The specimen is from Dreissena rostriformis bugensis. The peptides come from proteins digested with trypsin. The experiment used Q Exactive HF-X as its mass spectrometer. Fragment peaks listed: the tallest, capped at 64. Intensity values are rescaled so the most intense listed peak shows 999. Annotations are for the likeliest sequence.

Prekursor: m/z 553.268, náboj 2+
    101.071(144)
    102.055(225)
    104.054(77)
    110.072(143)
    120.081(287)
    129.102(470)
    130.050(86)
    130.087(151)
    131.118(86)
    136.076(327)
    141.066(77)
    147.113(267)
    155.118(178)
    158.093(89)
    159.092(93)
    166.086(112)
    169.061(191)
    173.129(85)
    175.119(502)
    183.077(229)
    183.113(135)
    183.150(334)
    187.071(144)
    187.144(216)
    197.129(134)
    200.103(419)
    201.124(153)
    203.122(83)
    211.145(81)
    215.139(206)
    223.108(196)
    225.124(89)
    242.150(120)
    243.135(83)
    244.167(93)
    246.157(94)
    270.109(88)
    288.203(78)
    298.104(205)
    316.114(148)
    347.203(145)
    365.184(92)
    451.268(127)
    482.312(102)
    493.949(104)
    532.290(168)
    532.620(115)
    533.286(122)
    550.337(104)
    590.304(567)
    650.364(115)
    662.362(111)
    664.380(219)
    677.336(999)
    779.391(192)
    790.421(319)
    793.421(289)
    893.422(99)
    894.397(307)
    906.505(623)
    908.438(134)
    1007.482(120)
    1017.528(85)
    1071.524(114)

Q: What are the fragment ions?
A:
y1 +R	175.12
y2 +A	246.16
y3 +T	347.20
y4 +W	533.29
y5 +G	590.30
y6 +S	677.34
y7 +L	790.42
b2 +EG	187.07
b3 +E	316.11
y1-NH3	158.09
b2-H2O	169.06
b3-H2O	298.10
a1	102.06
imm W	159.09

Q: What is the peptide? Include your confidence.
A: {"EGELSGWTAR": "99%"}

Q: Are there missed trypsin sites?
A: No missed sites.

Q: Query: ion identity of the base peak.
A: The identity of the m/z 677.336 peak is y6: the last 6 residues (SGWTAR), charge 1+.